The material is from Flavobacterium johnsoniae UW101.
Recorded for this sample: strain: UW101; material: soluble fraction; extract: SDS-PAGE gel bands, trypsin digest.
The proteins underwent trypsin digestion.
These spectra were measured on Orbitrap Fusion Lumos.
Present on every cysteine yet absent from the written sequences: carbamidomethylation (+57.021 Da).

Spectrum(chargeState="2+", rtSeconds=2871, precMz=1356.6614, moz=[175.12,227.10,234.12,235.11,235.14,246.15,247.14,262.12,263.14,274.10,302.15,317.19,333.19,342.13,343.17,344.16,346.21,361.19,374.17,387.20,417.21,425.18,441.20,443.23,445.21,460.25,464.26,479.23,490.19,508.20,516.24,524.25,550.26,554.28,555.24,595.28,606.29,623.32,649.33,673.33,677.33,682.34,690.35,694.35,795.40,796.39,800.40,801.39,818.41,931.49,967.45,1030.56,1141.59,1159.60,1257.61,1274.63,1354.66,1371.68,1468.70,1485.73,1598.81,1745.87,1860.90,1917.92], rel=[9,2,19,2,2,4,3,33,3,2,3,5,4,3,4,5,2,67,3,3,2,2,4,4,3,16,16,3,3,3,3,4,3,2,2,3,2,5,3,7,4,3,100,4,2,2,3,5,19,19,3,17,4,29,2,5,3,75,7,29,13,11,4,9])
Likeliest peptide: NFVVYATGDFLNPDEVLQPEFAAR [99%]
Modifications: none
Formula: C125H182N30O38
Share of listed intensity explained: 94%
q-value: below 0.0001
Organism: Flavobacterium johnsoniae
Measured neutral mass: 2711.308 Da
Order taken from the database: N1-F2, P19-E20
Assigned peaks:
y1	175.12
int PE	227.10
a2	234.12
int YA	235.11
int VY-CO	235.14
y2	246.15
int FV	247.14
b2	262.12
int VY	263.14
int TGD	274.10
y3	317.19
a3	333.19
int PDE	342.13
b3-H2O	343.17
b3-NH3	344.16
int FVV	346.21
b3	361.19
int PEF	374.17
int PDEV	441.20
b4-NH3	443.23
int PEFA	445.21
b4	460.25
y4	464.26
int PEFAA	516.24
int PDEVL	554.28
b5-NH3	606.29
b5	623.32
y6-NH3	673.33
b6-NH3	677.33
int PDEVLQ	682.34
y6	690.35
b6	694.35
b7	795.40
y7-H2O	800.40
y7-NH3	801.39
y7	818.41
y8	931.49
b9	967.45
y9	1030.56
y10-H2O	1141.59
y10	1159.60
y11-NH3	1257.61
y11	1274.63
y12-NH3	1354.66
y12	1371.68
y13-NH3	1468.70
y13	1485.73
y14	1598.81
y15	1745.87
y16	1860.90
y17	1917.92